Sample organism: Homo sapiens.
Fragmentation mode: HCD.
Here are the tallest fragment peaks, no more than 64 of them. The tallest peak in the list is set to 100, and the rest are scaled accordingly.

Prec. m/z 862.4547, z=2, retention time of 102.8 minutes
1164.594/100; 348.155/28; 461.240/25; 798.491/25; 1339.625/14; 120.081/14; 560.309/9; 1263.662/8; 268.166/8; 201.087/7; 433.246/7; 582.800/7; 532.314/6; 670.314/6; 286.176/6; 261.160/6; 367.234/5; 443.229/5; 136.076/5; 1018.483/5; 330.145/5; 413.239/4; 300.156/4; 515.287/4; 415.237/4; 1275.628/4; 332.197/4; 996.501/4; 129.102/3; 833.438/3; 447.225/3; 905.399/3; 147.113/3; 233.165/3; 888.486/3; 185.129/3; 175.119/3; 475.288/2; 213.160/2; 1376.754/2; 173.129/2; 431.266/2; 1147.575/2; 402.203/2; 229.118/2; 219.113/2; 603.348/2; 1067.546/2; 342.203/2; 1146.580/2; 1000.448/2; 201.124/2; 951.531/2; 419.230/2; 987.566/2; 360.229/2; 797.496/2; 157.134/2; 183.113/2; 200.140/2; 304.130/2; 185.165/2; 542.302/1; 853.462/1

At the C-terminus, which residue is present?
Lysine (K)

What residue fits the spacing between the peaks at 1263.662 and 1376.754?
gap=113.092; residue=leucine or isoleucine (L/I); residue mass=113.084

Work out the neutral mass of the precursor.
Mass (neutral) 1722.895 Da, computed as (m/z − 1.00728) × 2.

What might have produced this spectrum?
#1 EAFLVPAYTEQSQIK, 0.99

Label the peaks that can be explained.
120.081	imm F
129.102	y1-H2O
136.076	imm Y
147.113	y1
185.165	LV-CO internal
201.087	b2
213.160	LV internal
219.113	AF internal
233.165	FL-CO internal
261.160	FL internal
268.166	VPA internal
330.145	b3-H2O
332.197	AFL internal
348.155	b3
360.229	FLV internal
431.266	AFLV internal
433.246	a4
443.229	b4-H2O
461.240	b4
475.288	y4
532.314	a5
542.302	b5-H2O
560.309	b5
582.800	y10²⁺
603.348	y5
833.438	y7
996.501	y8
1067.546	y9
1146.580	y10-H2O
1147.575	y10-NH3
1164.594	y10
1263.662	y11
1376.754	y12

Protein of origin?
Gamma-secretase subunit PEN-2 (PSENEN, Q9NZ42), residues 40 to 54.

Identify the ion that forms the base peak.
At m/z 1164.594 the ion is y10, which denotes the last 10 residues (PAYTEQSQIK), charge 1+.

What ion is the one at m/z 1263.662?
The signal at m/z 1263.662 is annotated y11: the last 11 residues (VPAYTEQSQIK), charge 1+.

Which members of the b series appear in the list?
b2, b3, b4 and b5.